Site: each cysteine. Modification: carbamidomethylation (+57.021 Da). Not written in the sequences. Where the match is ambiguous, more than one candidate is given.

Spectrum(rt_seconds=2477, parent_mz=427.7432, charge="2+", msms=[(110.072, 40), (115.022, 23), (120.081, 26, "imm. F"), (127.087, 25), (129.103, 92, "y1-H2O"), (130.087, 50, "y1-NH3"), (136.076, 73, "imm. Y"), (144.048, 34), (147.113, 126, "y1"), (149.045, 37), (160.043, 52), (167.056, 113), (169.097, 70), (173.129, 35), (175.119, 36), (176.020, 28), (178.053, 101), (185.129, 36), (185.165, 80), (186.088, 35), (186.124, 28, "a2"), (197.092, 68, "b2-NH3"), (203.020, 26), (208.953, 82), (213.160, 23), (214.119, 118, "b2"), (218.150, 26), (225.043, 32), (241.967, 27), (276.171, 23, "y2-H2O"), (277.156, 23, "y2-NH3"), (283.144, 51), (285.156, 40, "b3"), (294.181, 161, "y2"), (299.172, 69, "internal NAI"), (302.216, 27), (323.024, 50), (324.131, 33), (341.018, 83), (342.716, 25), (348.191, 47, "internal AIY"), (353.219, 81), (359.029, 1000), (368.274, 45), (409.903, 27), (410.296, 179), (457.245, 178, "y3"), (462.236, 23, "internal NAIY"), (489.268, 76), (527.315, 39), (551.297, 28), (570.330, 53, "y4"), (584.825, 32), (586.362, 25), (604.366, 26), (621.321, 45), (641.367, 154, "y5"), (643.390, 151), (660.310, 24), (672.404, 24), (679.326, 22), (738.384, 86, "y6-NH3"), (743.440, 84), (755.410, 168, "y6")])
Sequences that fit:
#1 VNAIYFK, fairly confident, 95%
#2 VNALYFK, doubtful, 5%
Mass alone cannot separate the I and L versions.
Elemental formula: C42H63N9O10; Calculated monoisotopic mass: 853.4698 Da; Explained intensity: 34%; Backbone bonds with an ion: 6 of 6; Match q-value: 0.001; Observed mass: 853.472 Da; Order not fixed by the main ion series: none

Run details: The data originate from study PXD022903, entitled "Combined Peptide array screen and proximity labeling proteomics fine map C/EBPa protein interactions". The sample was sourced from Homo sapiens. The sample: strain: NB4; material: cells; extract: neutravidin pulldown of biotinylated proteins; method: BioID, label-free DDA, Q Exactive HF-X. Proteolytic enzyme: trypsin. The technique used to fragment the peptides was HCD.